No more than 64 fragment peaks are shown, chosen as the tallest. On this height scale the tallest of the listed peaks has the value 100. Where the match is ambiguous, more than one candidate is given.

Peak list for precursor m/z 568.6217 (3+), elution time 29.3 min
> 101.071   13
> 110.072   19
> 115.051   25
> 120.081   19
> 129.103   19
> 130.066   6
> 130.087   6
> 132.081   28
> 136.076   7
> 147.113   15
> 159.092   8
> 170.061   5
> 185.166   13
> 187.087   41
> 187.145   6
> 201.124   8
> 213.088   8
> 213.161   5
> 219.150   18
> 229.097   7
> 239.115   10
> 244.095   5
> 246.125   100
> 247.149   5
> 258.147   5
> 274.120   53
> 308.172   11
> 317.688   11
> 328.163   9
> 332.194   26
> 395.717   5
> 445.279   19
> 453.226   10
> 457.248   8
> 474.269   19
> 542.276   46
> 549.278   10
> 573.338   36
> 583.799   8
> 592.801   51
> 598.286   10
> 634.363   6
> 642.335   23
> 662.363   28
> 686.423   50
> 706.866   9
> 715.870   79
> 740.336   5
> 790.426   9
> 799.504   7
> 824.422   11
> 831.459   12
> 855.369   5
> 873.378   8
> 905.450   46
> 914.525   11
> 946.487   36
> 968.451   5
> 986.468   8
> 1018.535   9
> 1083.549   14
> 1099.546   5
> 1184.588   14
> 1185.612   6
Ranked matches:
1. SWFVTHDDGTILGQK (prob. 0.99)
Mods: none
Elemental formula: C77H114N20O24
Theoretical neutral mass: 1702.8315 Da
Precursor error: +6.9 ppm
Matched intensity: 54%
Bond coverage: 9 of 14
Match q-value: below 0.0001
Protein match: Histidinol dehydrogenase (hisD, P62457)
Position in protein: 107-121
Measured neutral mass: 1702.843 Da
Residues whose order the peaks leave open: S1-W2, D8-I11, G13-Q14
Ion assignments: imm Q 101.071 | imm H 110.072 | imm F 120.081 | y1-18 129.103 | y1-17 130.087 | y1 147.113 | imm W 159.092 | internal VT 201.124 | internal TH 239.115 | a2 246.125 | y2-17 258.147 | b2 274.120 | y3 332.194 | y4 445.279 | y10(2+) 542.276 | y11-18(2+) 583.799 | y11(2+) 592.801 | y12(2+) 642.335 | y13-18(2+) 706.866 | y13(2+) 715.870 | y8 831.459 | y9 946.487 | y10 1083.549 | y11 1184.588
Likely interfering peptide: GLHPSGLQDILVNNVK [z=3] - b3 308.172 | y4 474.269 | b6 549.278 | y5 573.338 | b7 662.363 | y6 686.423 | b8 790.426 | y7 799.504 | b9 905.450 | b10 1018.535

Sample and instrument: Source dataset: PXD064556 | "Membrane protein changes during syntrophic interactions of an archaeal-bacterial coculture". The study covers Nitratidesulfovibrio vulgaris str. Hildenborough and Methanococcus maripaludis S2. Cleavage enzyme: trypsin. Acquired on Orbitrap Exploris 480 with HCD.